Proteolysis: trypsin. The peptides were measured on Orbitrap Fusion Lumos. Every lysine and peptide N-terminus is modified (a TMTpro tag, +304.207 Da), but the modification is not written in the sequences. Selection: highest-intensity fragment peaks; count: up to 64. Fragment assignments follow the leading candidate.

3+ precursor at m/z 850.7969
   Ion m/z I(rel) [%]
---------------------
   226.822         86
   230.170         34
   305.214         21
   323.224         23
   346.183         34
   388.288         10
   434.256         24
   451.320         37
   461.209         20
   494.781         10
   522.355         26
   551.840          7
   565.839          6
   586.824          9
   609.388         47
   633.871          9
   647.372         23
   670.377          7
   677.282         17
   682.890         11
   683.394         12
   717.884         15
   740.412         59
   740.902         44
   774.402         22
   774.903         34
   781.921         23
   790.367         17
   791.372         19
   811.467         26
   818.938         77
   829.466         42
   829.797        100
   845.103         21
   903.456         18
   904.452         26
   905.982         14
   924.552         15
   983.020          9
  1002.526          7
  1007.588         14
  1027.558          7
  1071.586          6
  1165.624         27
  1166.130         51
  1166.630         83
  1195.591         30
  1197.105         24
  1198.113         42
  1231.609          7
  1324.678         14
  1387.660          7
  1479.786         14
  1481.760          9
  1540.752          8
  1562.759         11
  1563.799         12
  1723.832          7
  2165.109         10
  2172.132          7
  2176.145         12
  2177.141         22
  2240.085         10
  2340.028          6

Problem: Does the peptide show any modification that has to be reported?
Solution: Yes. On the peptide: oxidation on M8.

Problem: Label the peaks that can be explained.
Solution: 305.21 -> cleaved tag | 434.26 -> b1 | 451.32 -> y1 | 522.36 -> y2 | 565.84 -> b4²⁺ | 609.39 -> y3 | 647.37 -> b5²⁺ | 670.38 -> a3 | 682.89 -> b6²⁺ | 683.39 -> b6²⁺ iso1 | 811.47 -> y5 | 829.47 -> p-CH4SO³⁺ | 829.80 -> p-CH4SO³⁺ iso1 | 905.98 -> b10²⁺ | 924.55 -> y6 | 1007.59 -> y7-CH4SO | 1071.59 -> y7 | 1479.79 -> b7

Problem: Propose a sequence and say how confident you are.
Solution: ETYKYADM[+15.9949]LAMSAK (99%)